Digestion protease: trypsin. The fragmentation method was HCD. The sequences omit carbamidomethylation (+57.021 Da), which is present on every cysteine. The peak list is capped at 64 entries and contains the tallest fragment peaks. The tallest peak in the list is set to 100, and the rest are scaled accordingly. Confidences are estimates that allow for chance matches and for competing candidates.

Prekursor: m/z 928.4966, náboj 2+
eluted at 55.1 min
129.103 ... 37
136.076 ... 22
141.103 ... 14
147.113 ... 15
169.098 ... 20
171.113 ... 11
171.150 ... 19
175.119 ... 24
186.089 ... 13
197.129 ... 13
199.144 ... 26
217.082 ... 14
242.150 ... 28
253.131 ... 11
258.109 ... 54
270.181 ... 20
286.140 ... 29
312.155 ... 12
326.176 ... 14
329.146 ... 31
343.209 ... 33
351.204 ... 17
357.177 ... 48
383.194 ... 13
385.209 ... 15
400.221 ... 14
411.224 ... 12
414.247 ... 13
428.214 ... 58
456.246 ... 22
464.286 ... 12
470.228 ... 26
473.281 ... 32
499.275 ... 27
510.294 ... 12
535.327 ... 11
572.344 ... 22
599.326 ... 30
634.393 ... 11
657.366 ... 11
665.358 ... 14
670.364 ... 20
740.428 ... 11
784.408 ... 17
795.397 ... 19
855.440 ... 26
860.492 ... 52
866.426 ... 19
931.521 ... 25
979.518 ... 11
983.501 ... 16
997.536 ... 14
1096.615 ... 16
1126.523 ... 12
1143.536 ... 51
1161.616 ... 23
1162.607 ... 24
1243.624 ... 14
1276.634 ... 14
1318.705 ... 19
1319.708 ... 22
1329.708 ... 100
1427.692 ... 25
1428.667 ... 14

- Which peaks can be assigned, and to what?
  129.10 [y1-H2O]; 147.11 [y1]; 171.15 [a2]; 199.14 [b2]; 258.11 [internal ADA]; 270.18 [b3]; 286.14 [internal VAD]; 329.15 [internal ADAA]; 351.20 [y3]; 357.18 [internal VADA]; 385.21 [b4]; 456.25 [b5]; 464.29 [y4]; 470.23 [internal PATEA]; 510.29 [internal PEVAL]; 535.33 [y5]; 634.39 [y6]; 657.37 [internal PEVALF]; 665.36 [y13 2+]; 860.49 [y8]; 931.52 [y9]; 1161.62 [y11]; 1329.71 [y13]

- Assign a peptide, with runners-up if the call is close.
  VVADAAPATEAPEVALFGK
Estimated confidence: very strong

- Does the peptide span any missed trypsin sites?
  Zero missed sites.

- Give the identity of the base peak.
  What appears at m/z 1329.708 is y13, namely the last 13 residues (PATEAPEVALFGK), charge 1+.

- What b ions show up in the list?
  b2, b3, b4 and b5.

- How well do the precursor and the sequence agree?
  Taking 928.4936 as the calculated m/z, the error equals +3.2 ppm.